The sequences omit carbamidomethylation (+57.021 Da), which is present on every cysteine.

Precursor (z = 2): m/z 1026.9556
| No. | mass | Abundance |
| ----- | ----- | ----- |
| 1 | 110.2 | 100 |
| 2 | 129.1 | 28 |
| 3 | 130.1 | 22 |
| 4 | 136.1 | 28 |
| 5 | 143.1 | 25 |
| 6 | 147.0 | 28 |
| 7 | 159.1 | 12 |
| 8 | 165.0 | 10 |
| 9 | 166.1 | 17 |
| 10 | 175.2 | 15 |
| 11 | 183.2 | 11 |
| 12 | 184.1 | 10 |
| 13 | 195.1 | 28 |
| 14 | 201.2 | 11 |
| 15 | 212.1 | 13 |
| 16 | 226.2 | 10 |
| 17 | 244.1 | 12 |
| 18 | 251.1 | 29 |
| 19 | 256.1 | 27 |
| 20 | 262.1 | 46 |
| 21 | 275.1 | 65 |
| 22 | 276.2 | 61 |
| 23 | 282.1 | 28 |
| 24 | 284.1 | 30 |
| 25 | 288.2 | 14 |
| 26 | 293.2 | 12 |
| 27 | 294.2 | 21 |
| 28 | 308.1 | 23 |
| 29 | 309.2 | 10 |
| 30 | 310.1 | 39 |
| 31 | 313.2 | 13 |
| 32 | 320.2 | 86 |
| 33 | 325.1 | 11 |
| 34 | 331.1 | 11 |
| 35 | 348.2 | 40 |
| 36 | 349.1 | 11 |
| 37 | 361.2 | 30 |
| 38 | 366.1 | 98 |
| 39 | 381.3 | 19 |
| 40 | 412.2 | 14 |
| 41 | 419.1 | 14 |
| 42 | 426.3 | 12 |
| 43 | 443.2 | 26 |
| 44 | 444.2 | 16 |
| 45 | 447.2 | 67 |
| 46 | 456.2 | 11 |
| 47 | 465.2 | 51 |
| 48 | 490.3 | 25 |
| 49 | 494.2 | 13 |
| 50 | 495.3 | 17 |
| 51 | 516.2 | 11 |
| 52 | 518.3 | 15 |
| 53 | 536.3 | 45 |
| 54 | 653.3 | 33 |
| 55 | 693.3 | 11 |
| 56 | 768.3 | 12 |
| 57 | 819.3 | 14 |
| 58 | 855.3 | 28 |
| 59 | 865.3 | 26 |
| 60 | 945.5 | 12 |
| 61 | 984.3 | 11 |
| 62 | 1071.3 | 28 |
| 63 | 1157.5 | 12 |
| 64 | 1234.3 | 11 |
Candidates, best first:
#1 [+42.0106]-HWVAPWYSESDYEVDK (confidence 65%)
#2 something unlisted (confidence 35%)
Fragment ions: 147.0 y1; 262.1 y2; 361.2 y3; 490.3 y4; 653.3 y5; 768.3 y6; 855.3 y7; 984.3 y8; 1071.3 y9; 1234.3 y10; 366.1 b2; 465.2 b3; 536.3 b4; 819.3 b6; 129.1 y1-H2O; 244.1 y2-H2O; 348.2 b2-H2O; 447.2 b3-H2O; 518.3 b4-H2O; 110.2 H immonium; 136.1 Y immonium; 159.1 W immonium

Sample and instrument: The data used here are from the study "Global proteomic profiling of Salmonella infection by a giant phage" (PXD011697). In terms of species, the sample is from Salmonella phage SPN3US. Conditions of this sample: material: cells; medium: M9CA medium with glucose. Digest: trypsin. The instrument was Orbitrap Fusion Lumos. Expect fragment mass errors of up to 0.5 m/z.